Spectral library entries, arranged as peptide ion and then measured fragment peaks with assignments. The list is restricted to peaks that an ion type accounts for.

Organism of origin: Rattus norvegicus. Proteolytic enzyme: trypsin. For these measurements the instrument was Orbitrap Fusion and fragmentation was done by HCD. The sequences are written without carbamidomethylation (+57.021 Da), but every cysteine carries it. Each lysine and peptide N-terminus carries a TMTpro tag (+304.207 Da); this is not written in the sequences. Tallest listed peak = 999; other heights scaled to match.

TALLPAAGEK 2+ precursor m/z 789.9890
305.214	304	tag ion
406.262	288	b1
449.304	59	a2
451.320	506	y1
459.289	49	b2-H2O
477.299	491	b2
562.389	131	a3
580.363	104	y2
590.383	999	b3
637.384	184	y3
675.472	120	a4
703.467	705	b4
708.421	185	y4
779.460	55	y5
876.511	906	y6
942.595	54	b7
989.594	127	y7
Probability correct: 0.99

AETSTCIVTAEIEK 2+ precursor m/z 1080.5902
305.215	435	tag ion
348.257	330	a1
376.252	576	b1
451.320	999	y1
477.299	120	a2
505.295	532	b2
562.352	130	y2-H2O
580.363	472	y2
606.342	270	b3
693.374	245	b4
693.447	511	y3
776.409	132	b5-H2O
794.422	318	b5
822.490	297	y4
893.526	402	y5
936.442	153	b6-H2O
954.452	508	b6
994.574	477	y6
1039.538	114	a7
1067.536	491	b7
1093.641	354	y7
1166.604	426	b8
1267.653	93	b9
1338.688	107	b10
1366.759	204	y9
1467.733	219	b11
Probability correct: 0.99

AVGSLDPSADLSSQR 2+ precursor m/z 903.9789
175.119	70	y1
305.215	66	tag ion
348.257	70	a1
371.156	59	int(DPSA)
373.183	21	y3-NH3
376.252	254	b1
447.325	28	a2
475.320	129	b2
477.242	29	y4
532.341	42	b3
590.326	380	y5
619.374	55	b4
705.353	21	y6
732.458	35	b5
847.485	320	b6
894.975	22	prec-H2O(2+)
942.464	55	y9-H2O
943.451	43	y9-NH3
960.475	999	y9
1075.501	25	y10
1217.634	33	b10
1332.639	49	y13
1431.708	34	y14
Probability correct: 0.99